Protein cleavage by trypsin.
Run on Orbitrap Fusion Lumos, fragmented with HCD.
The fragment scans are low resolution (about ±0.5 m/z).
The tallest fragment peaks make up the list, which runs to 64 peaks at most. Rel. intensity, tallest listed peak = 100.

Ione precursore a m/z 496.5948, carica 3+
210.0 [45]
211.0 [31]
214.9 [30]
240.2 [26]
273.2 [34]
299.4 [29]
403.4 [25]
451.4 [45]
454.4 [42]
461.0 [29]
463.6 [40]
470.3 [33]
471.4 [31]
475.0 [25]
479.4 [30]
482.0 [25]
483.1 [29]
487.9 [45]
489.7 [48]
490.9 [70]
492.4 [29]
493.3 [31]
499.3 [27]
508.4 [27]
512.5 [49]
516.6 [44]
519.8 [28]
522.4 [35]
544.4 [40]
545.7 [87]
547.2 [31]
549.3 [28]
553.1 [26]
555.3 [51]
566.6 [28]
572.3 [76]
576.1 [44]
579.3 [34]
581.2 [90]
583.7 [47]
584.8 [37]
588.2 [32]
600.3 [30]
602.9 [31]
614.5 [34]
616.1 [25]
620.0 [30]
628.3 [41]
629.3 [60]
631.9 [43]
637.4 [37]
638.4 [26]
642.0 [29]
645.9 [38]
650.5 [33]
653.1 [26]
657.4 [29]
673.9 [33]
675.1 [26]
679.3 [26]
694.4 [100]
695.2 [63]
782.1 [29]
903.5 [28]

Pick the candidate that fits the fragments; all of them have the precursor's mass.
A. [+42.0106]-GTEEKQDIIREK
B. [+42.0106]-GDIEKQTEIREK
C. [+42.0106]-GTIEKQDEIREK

B ([+42.0106]-GDIEKQTEIREK). Ion matches (b and y): 4 for A, 10 for B and 5 for C.

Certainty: good
Annotated peaks: [(581.2, "y9++"), (490.9, "precursor-H2O+++"), (516.6, "y8++"), (637.4, "y10++"), (214.9, "b2"), (657.4, "y5-NH3"), (903.5, "y7"), (519.8, "b9-H2O++")]